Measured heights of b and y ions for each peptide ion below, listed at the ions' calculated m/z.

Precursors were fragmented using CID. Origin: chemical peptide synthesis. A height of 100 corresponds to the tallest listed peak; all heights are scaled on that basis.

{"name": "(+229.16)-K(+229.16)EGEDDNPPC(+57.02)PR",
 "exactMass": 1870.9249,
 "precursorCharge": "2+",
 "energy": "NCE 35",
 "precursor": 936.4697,
 "msms": [[272.1717,1,"y2+"],[432.2024,1,"y3+"],[529.2551,5,"y4+"],[566.7980,4,"b6++"],[587.4281,7,"b1+"],[626.3079,25,"y5+"],[672.3458,3,"b8++"],[716.4707,9,"b2+"],[720.8722,2,"b9++"],[740.3508,100,"y6+"],[773.4922,2,"b3+"],[800.8875,4,"b10++"],[849.4139,4,"b11++"],[855.3777,26,"y7+"],[902.5347,11,"b4+"],[970.4047,5,"y8+"],[1017.5617,34,"b5+"],[1132.5886,94,"b6+"],[1156.4688,7,"y10+"],[1246.6316,22,"b7+"],[1285.5114,6,"y11+"],[1343.6843,1,"b8+"],[1600.7677,2,"b10+"]]}

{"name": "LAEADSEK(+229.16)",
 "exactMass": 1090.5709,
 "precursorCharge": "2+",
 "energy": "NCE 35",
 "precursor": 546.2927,
 "msms": [[185.1284,16,"b2+"],[314.1711,20,"b3+"],[354.1923,3,"y4++"],[376.2757,100,"y1+"],[385.2082,31,"b4+"],[454.2321,45,"y6++"],[489.7507,9,"y7++"],[500.2351,42,"b5+"],[505.3183,55,"y2+"],[587.2672,17,"b6+"],[592.3503,69,"y3+"],[707.3773,67,"y4+"],[716.3098,32,"b7+"],[778.4144,49,"y5+"],[907.4570,13,"y6+"]]}

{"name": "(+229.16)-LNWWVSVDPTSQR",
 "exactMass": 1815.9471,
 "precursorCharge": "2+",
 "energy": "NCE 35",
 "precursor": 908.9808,
 "msms": [[343.2543,2,"b1+"],[457.2972,4,"b2+"],[588.3100,100,"y5+"],[643.3765,8,"b3+"],[703.3369,2,"y6+"],[802.4053,3,"y7+"],[829.4558,9,"b4+"],[889.4374,9,"y8+"],[928.5242,10,"b5+"],[988.5058,5,"y9+"],[1015.5563,4,"b6+"],[1114.6246,3,"b7+"],[1174.5851,4,"y10+"],[1229.6516,86,"b8+"],[1360.6644,2,"y11+"],[1474.7074,4,"y12+"]]}

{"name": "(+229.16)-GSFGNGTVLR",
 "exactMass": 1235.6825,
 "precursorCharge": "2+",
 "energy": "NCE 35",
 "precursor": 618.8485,
 "msms": [[175.1190,9,"y1+"],[273.1739,2,"y5++"],[287.1917,12,"b1+"],[288.2030,6,"y2+"],[330.1954,2,"y6++"],[358.7061,2,"y7++"],[374.2237,18,"b2+"],[387.2714,6,"y3+"],[432.2403,2,"y8++"],[488.3191,7,"y4+"],[521.2921,22,"b3+"],[545.3406,15,"y5+"],[578.3136,19,"b4+"],[659.3835,8,"y6+"],[692.3565,22,"b5+"],[716.4050,29,"y7+"],[749.3780,18,"b6+"],[850.4257,65,"b7+"],[863.4734,30,"y8+"],[949.4941,100,"b8+"],[950.5054,47,"y9+"],[1062.5781,100,"b9+"]]}

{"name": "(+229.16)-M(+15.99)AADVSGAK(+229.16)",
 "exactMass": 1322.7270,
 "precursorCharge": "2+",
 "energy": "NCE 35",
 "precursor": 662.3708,
 "msms": [[591.3663,33,"y4+"],[634.3068,67,"b4+"],[690.4348,100,"y5+"],[948.4658,33,"b8+"]]}

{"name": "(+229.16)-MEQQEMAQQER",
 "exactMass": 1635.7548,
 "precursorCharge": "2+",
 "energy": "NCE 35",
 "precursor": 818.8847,
 "msms": [[304.1616,4,"y2+"],[361.2107,30,"b1+"],[381.6818,1,"y6++"],[432.2201,10,"y3+"],[446.2031,1,"y7++"],[490.2533,68,"b2+"],[560.2787,16,"y4+"],[618.3119,40,"b3+"],[631.3158,30,"y5+"],[746.3704,42,"b4+"],[762.3563,73,"y6+"],[875.4130,100,"b5+"],[891.3989,38,"y7+"],[1006.4535,63,"b6+"],[1019.4575,36,"y8+"],[1077.4906,62,"b7+"],[1147.5160,67,"y9+"],[1205.5492,47,"b8+"],[1276.5586,56,"y10+"],[1333.6078,17,"b9+"],[1462.6504,55,"b10+"]]}

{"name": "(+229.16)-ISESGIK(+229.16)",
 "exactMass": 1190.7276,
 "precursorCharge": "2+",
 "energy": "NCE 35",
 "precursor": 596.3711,
 "msms": [[343.2543,43,"b1+"],[376.2757,48,"y1+"],[430.2863,18,"b2+"],[489.3598,12,"y2+"],[546.3813,24,"y3+"],[559.3289,45,"b3+"],[633.4133,60,"y4+"],[646.3609,14,"b4+"],[703.3824,20,"b5+"],[762.4559,19,"y5+"],[816.4664,31,"b6+"],[849.4879,100,"y6+"]]}

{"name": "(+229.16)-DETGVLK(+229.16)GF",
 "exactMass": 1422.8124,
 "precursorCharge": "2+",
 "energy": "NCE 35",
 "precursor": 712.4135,
 "msms": [[345.1971,44,"b1+"],[474.2397,32,"b2+"],[540.3185,2,"y8++"],[575.2874,13,"b3+"],[580.3656,32,"y3+"],[601.3633,100,"b7++"],[629.8740,72,"b8++"],[632.3089,20,"b4+"],[693.4497,35,"y4+"],[731.3773,26,"b5+"],[792.5181,8,"y5+"],[844.4614,24,"b6+"],[849.5396,27,"y6+"],[950.5872,36,"y7+"],[1079.6299,32,"y8+"]]}